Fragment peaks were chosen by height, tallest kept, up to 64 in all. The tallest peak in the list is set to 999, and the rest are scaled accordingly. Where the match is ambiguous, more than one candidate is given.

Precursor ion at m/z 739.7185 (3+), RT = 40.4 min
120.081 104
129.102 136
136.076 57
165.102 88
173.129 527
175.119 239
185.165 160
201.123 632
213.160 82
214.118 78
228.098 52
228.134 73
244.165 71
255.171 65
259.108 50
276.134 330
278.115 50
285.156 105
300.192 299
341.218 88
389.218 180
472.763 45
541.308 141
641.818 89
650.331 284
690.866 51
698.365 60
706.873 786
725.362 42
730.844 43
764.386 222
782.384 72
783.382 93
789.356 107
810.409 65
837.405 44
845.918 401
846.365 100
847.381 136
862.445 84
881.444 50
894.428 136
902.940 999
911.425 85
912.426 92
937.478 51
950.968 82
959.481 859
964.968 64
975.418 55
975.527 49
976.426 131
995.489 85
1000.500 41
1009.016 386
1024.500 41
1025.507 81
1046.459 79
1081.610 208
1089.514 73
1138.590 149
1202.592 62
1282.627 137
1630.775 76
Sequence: SLVINYDLPTNRENYIHR
Estimated confidence: 99%
Chemical formula: C98H153N29O30 | Explained intensity: 64% | Precursor neutral mass: 2216.134 Da
Assigned peaks: 175.119 y1, 1202.592 y9, 650.331 y10 2+, 706.873 y11 2+, 764.386 y12 2+, 845.918 y13 2+, 902.940 y14 2+, 959.481 y15 2+, 1009.016 y16 2+, 201.123 b2, 300.192 b3, 1282.627 y10-NH3, 641.818 y10-NH3 2+, 698.365 y11-NH3 2+, 837.405 y13-NH3 2+, 894.428 y14-NH3 2+, 950.968 y15-NH3 2+, 1000.500 y16-NH3 2+, 173.129 a2, 185.165 int. LV-CO, 213.160 int. LV, 228.134 int. IN, 278.115 int. NY, 136.076 Y immonium

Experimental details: The sample comes from Homo sapiens. Sample conditions: clinical group: histologically normal; time: adult; material: natural killer cells; extract: basic reversed-phase peptide fractionation; method: basic reversed-phase fractionation, LTQ Orbitrap Elite; fraction: 03. Fragmentation | HCD.